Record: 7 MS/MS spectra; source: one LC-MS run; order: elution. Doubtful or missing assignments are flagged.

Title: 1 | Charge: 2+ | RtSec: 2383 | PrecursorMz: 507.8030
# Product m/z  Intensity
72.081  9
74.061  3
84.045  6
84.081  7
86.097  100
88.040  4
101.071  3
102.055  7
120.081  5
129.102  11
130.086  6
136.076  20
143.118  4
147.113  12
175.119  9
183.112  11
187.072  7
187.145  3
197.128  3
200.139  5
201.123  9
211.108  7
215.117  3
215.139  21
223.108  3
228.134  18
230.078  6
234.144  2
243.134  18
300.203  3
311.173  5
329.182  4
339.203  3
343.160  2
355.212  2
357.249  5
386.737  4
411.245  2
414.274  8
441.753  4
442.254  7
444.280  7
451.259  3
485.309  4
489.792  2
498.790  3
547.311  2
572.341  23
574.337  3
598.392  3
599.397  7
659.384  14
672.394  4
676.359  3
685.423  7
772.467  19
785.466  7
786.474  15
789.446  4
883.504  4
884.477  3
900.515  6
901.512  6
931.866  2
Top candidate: INTISAGPLK picked at isotope +1 99%
Chemical formula: C45H80N12O14; Explained intensity: 60%; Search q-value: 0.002
Matched peaks: imm T 74.061, imm K-NH3 84.081, imm L/I 86.097, y1-H2O 129.102, y1-NH3 130.086, y1 147.113, IS-H2O internal 183.112, TI-CO internal 187.145, TI-H2O internal 197.128, a2 200.139, IS internal 201.123, b2-NH3 211.108, TI internal 215.139, b2 228.134, b3-H2O 311.173, b3 329.182, AGPL internal 339.203, y3 357.249, y4 414.274, y9-H2O++ 441.753, y9-H2O++ isotope 442.254, y5 485.309, precursor-NH3++ 498.790, y6 572.341, y7 685.423, y8 786.474, y9 900.515, y9 isotope 901.512

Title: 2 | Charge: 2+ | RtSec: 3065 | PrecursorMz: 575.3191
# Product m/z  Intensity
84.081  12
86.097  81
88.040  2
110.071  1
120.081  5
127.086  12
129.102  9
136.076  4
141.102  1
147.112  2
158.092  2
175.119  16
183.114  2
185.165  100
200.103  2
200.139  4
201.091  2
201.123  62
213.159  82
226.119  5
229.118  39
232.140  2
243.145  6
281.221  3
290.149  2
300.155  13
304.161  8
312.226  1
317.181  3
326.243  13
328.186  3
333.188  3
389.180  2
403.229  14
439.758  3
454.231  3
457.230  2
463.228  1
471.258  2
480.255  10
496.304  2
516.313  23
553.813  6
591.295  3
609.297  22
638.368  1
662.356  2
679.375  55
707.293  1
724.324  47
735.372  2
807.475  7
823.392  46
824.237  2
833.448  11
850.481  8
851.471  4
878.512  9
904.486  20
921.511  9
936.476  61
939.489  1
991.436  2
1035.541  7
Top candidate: IVIVDEFTGR picked at isotope +1 99%
Chemical formula: C52H85N13O16; Explained intensity: 57%; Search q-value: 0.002
Matched peaks: imm L/I 86.097, imm D 88.040, imm F 120.081, y1-NH3 158.092, y1 175.119, a2 185.165, b2 213.159, y2 232.140, VIV internal 312.226, b3 326.243, IVD internal 328.186, y3 333.188, IVDE internal 457.230, y4-NH3 463.228, y4 480.255, y5 609.297, y6-NH3 707.293, y6 724.324, y7 823.392, y8 936.476, y9 1035.541

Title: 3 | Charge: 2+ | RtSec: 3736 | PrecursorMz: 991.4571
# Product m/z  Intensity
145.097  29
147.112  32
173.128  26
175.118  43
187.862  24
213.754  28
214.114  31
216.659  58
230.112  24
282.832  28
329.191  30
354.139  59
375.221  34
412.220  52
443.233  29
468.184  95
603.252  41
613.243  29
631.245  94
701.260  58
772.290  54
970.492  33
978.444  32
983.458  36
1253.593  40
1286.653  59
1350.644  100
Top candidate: TDHNYPAGFM(+15.99)DVIELDK picked at isotope +1 90%
Chemical formula: C87H129N21O30S; Explained intensity: 49%; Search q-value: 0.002
Matched peaks: y1 147.112, b3 354.139, y3 375.221, b4 468.184, a5 603.252, b5-H2O 613.243, b5 631.245, y11 1253.593, y12-CH4SO 1286.653, y12 1350.644

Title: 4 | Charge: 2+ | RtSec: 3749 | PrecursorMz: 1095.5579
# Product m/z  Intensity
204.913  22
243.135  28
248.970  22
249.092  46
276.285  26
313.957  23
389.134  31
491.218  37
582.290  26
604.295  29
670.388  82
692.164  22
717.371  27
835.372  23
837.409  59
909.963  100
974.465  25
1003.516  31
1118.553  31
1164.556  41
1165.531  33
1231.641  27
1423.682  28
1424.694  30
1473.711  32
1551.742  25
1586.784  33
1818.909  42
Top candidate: TM(+15.99)LELLNQLDGFEPAQNIK 90%
Chemical formula: C96H156N24O32S; Mass error: -1.2 ppm; Explained intensity: 35%; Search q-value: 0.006
Matched peaks: b2 249.092, b4 491.218, b5 604.295, y6 670.388, b6 717.371, y9 1003.516, y10 1118.553, y11 1231.641, y13 1473.711

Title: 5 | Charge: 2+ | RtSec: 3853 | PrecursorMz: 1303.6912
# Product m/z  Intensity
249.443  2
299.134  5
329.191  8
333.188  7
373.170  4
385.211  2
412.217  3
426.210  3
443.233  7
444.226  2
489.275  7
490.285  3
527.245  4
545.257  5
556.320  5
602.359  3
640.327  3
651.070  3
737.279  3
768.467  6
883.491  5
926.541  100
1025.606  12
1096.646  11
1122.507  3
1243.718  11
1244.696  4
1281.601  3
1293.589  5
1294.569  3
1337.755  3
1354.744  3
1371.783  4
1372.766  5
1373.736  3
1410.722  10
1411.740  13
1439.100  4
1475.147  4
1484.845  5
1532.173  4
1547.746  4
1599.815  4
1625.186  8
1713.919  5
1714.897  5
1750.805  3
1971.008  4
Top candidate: ISSLYAEQNDLQFAVPGGLIGVGTR picked at isotope +1 90%
Chemical formula: C116H185N31O37; Explained intensity: 52%; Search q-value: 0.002
Matched peaks: y3 333.188, y5 489.275, y6 602.359, y10 926.541, y11 1025.606, y12 1096.646, y13 1243.718, y14-NH3 1354.744, y14 1371.783, y15 1484.845, y17 1713.919, y19 1971.008

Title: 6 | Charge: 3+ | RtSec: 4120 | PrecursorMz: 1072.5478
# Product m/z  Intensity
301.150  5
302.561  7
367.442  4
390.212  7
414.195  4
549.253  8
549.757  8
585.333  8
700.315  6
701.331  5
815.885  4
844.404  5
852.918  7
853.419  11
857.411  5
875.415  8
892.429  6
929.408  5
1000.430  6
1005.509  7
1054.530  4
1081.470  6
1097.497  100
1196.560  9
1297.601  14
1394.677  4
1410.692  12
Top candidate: LINDATTYLGQDVTQAVITVPAYFNDSQR picked at isotope +2 90%
Chemical formula: C142H221N37O48; Explained intensity: 72%
Matched peaks: TQA internal 301.150, y3 390.212, INDA internal 414.195, y9++ 549.253, y9++ isotope 549.757, b8-NH3 875.415, b8 892.429, y7 929.408, y8 1000.430, b9 1005.509, y9 1097.497, y10 1196.560, y11 1297.601, y12 1410.692

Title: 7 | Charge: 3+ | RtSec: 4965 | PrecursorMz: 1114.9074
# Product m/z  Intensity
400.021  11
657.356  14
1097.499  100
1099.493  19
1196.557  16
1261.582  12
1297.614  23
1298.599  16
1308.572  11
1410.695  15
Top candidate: KLINDATTYLGQDVTQAVITVPAYFNDSQR picked at isotope +1 55%
Matched peaks: y9 1097.499, y10 1196.557, y11 1297.614, y12 1410.695

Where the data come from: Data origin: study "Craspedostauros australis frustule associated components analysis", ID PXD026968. Sample organism: Craspedostauros australis. Proteomic characterization of frustule associated components (FACs) from the fouling diatom Craspedostauros australis, to identify the polypeptide (caFAP1) that forms the cell wall coating. Anion-exchange purified FACs were analysed as gel bands, and the whole urea/DTT cell wall extract was analysed in gel pieces. Sample conditions: material: frustule (cell wall) extract. Cleavage enzyme: trypsin. Recorded on Q Exactive HF.